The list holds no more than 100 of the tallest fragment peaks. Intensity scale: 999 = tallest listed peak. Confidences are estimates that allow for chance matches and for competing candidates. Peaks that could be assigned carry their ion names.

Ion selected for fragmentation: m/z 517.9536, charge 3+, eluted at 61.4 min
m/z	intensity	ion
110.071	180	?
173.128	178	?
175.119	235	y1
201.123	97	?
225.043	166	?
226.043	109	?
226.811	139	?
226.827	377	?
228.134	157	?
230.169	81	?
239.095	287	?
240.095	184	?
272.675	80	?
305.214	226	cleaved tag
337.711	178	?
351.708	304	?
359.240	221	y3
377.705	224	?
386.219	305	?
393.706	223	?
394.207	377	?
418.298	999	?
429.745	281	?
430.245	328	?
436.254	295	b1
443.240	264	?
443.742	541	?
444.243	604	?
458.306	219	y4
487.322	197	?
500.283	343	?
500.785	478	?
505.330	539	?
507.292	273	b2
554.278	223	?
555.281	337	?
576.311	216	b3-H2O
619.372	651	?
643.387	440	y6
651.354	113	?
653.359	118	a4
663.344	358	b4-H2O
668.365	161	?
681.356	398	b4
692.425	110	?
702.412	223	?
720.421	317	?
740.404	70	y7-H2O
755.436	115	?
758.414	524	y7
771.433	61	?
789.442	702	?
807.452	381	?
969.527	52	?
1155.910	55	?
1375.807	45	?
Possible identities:
#1 [TMTpro]-MASSLDGQVALR, probability 99%
Modified residues: a TMTpro tag on the N-terminus
Precursor mass error: -1.4 ppm
Share of listed intensity explained: 23%
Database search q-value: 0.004
Organism: Bdellovibrio bacteriovorus
Precursor neutral mass: 1550.839 Da

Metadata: The sample comes from Bdellovibrio bacteriovorus HD100. Proteins were subjected to digestion with trypsin. Mass spectrometer: Orbitrap Fusion Lumos.